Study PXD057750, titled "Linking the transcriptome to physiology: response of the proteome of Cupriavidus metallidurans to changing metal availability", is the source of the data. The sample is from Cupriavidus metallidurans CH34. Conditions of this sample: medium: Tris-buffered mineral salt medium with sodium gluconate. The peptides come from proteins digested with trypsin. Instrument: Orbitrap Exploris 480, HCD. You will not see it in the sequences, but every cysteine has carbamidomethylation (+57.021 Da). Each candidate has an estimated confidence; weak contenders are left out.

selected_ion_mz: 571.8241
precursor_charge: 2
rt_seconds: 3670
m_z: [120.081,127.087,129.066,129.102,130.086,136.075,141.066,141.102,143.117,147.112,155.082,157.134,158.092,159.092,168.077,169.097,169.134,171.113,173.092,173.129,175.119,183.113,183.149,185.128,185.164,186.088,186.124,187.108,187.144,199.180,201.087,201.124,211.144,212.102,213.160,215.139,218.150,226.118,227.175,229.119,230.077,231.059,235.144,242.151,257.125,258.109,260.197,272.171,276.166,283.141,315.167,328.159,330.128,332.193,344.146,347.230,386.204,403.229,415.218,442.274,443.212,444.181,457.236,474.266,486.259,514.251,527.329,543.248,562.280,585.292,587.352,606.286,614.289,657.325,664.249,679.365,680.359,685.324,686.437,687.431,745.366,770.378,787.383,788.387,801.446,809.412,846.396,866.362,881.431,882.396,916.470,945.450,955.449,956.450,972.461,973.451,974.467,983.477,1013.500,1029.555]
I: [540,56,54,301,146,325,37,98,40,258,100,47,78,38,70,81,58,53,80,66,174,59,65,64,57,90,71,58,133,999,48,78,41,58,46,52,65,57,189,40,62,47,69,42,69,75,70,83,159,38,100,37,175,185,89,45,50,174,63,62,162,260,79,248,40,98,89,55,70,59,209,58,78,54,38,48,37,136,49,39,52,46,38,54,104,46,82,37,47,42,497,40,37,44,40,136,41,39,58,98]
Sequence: IIDDVLAANAK
Confidence in the match: 99%
Alternative assignments: none
Formula: C50H87N13O17
Calculated mass: 1141.6343 Da
Matched intensity: 42%
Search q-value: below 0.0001
Protein match: Aspartyl/glutamyl-tRNA(Asn/Gln) amidotransferase subunit B (gatB, Q1LSE4)
Position in protein: 432-442
Order not shown by the fragments: D4-V5
Interpreted peaks: y1-18 (129.102); y1-17 (130.086); y1 (147.112); a2 (199.180); y2-17 (201.124); y2 (218.150); b2 (227.175); int(AAN) (257.125); y3-17 (315.167); int(AANA) (328.159); int(DDV) (330.128); y3 (332.193); int(IDD) (344.146); y4-17 (386.204); y4 (403.229); int(IDDV) (443.212); y5 (474.266); y6 (587.352); y8 (801.446); y9 (916.470); y10 (1029.555)